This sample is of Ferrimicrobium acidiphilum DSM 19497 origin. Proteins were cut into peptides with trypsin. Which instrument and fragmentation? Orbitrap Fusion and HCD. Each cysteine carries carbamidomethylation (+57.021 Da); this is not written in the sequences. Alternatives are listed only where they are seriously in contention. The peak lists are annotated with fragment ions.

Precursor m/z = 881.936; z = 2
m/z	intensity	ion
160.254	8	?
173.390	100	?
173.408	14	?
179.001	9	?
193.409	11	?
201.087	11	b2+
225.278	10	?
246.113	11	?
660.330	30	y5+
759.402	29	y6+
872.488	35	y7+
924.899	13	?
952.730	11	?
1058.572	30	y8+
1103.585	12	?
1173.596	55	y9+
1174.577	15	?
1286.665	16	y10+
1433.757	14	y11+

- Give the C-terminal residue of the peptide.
  R, that is, arginine.

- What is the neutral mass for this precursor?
  From (m/z − 1.00728) × 2 we get 1761.857 Da.

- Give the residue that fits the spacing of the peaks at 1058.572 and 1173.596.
  Delta = 115.024; match: aspartate (D) (residue mass 115.027).

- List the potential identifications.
  - AEEFLDWLVEQVER: confident

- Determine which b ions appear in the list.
  b2.

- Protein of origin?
  eCIS core domain-containing protein (FEAC_09170, A0A0D8FVB7), residues 969 to 982.

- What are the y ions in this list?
  y5, y6, y7, y8, y9, y10 and y11.

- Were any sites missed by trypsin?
  The peptide contains none.